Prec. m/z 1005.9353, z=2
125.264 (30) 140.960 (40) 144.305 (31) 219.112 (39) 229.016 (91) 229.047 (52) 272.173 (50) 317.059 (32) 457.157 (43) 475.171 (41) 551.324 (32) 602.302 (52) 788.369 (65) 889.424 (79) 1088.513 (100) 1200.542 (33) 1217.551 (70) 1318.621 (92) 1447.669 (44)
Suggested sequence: AFTDEETEAQTGEGSWPR
Confidence: 99%
Mods: none
Calculated monoisotopic mass: 2009.8603 Da
Precursor error: -2.1 ppm
Matched intensity: 65%
Protein's organism: Homo sapiens
Neutral mass: 2009.856 Da
Ions assigned: y2 +PR (272.173); y5 +GSW (602.302); y7 +GE (788.369); y8 +T (889.424); y10 +AQ (1088.513); y11 +E (1217.551); y12 +T (1318.621); y13 +E (1447.669); b2 +AF (219.112); y11-NH3 (1200.542); int(TDEE) (475.171)

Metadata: Sample from Homo sapiens. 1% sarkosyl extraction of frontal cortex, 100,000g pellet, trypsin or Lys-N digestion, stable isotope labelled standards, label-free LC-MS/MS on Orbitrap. Experimental condition: material: frontal cortex; clinical group: Alzheimer's disease. The digest was prepared with trypsin. Fragmentation was carried out by HCD, with Orbitrap Eclipse as the instrument.